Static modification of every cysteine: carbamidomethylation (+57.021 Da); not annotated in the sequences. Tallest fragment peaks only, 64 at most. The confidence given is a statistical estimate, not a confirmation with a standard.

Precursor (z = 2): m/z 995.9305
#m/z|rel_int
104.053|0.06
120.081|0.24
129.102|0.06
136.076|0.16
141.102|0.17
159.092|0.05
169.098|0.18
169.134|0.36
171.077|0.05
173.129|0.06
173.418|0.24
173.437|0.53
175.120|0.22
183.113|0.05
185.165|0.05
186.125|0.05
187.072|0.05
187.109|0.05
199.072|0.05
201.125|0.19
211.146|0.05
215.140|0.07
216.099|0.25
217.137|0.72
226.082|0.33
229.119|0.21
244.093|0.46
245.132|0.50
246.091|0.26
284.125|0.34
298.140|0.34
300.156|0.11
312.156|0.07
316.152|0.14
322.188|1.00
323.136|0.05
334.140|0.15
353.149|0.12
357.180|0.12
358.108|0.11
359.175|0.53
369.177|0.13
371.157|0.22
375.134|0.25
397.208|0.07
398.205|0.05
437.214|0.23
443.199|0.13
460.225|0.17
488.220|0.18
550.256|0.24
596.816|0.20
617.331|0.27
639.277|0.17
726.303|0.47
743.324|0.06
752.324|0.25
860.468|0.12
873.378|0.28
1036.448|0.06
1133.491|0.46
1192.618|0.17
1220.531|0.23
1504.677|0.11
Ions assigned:
- 175.120: y1
- 322.188: y2
- 437.214: y3
- 639.277: y5
- 726.303: y6
- 873.378: y7
- 1036.448: y8
- 1133.491: y9
- 1220.531: y10
- 752.324: y13++
- 245.132: b2
- 359.175: b3
- 488.220: b4
- 743.324: y13-H2O++
- 217.137: a2
- 460.225: a4
- 141.102: int PA-CO
- 169.098: int PA
- 187.072: int AD
- 216.099: int NE-CO
- 226.082: int NE-H2O
- 244.093: int NE
- 246.091: int MN
- 284.125: int PAD
- 298.140: int EPA
- 371.157: int PADS
- 375.134: int MNE
- 104.053: Imm-M
- 120.081: Imm-F
- 136.076: Imm-Y
Match: IMNEPADSPYFSSDDFR (99%)
Elemental formula: C87H123N21O31S | Cleavages seen: 12 of 16 | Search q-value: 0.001 | Order taken from the database: I1-M2, P5-D7, S13-D14

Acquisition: The sample under study is from Arabidopsis thaliana. Experimental condition: strain: T87 cell line; material: cultured cells; genotype: stably expressing 3xFLAG-10xHis-NRPE1 and GFP; extract: anti-FLAG affinity purified Pol V complex; medium: JPL3 medium. Proteolysis: trypsin. MS instrument: Q Exactive | fragmentation: HCD.